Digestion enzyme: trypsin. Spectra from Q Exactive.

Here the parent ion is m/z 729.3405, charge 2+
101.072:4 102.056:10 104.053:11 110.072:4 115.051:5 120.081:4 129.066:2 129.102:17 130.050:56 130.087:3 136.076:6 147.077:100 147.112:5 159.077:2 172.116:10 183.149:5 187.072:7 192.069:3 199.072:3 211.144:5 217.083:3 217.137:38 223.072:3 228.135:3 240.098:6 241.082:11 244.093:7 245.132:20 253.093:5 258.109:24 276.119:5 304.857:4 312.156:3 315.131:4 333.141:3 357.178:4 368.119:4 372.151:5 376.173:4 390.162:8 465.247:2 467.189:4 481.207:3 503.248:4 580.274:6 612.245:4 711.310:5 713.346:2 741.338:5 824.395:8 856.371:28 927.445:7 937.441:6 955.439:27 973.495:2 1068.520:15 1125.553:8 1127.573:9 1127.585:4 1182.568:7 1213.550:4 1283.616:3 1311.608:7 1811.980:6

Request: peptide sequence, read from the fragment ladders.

Converting the precursor at m/z 729.3405 (2+) to neutral mass gives 1456.666 Da.

y series, read from the C-terminus, beginning at water plus a proton (19.018):
y1 147.077: +128.059 = Q
y2 276.119: +129.042 = E
y3 333.141: +57.022 = G
y4 390.162: +57.021 = G
y5 503.248: +113.086 = L/I
y ion 1213.550: +710.302 = a gap, left open
Remaining mass between the last y ion and MH+: 244.12 = possibly F + P, or L/I + M

b series | from N-terminus | start H+ (1.007):
b2 245.132: +244.125 = possibly F + P, or L/I + M
b3 376.173: +131.041 = M
b ion 741.338: +365.165 = a gap, left open
b ion 856.371: +115.033 = D
b ion 955.439: +99.068 = V
b ion 1068.520: +113.081 = L/I
b ion 1125.553: +57.033 = G
b ion 1182.568: +57.015 = G
b ion 1311.608: +129.040 = E
MH+ less water exceeds the last b ion by 128.06, corresponding to Q

These steps get as far as [gap 244.125]M[gap 365.165]DVLGGEQ, leaving the gaps open. L is written for L/I.

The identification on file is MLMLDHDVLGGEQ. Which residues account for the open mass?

244.125 = ML (calculated 244.125)
365.165 = LDH (calculated 365.170)
Its calculated mass is 1456.669 Da, and the precursor gives 1456.666.

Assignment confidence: near certain, 99%
Marked peaks: 147.077 y1; 130.050 y1-NH3; 217.137 a2; 856.371 b7; 955.439 b8; 258.109 y2-H2O; 245.132 b2; 1068.520 b9; 104.053 imm. M; 102.056 imm. E; 1125.553 b10; 390.162 y4; 244.093 internal GGE; 1311.608 b12; 927.445 a8; 187.072 internal GE; 1182.568 b11; 372.151 y4-H2O; 741.338 b6; 115.051 internal GG; 253.093 internal DH; 276.119 y2; 376.173 b3; 357.178 internal LGGE; 315.131 y3-H2O; 101.072 imm. Q; 368.119 internal DHD; 110.072 imm. H; 503.248 y5; 1213.550 y11; 467.189 internal DHDV; 481.207 internal LDHD; 333.141 y3; 228.135 internal LGG; 1283.616 a12; 159.077 internal GE-CO; 129.066 y1-H2O; 713.346 a6; 465.247 internal HDVL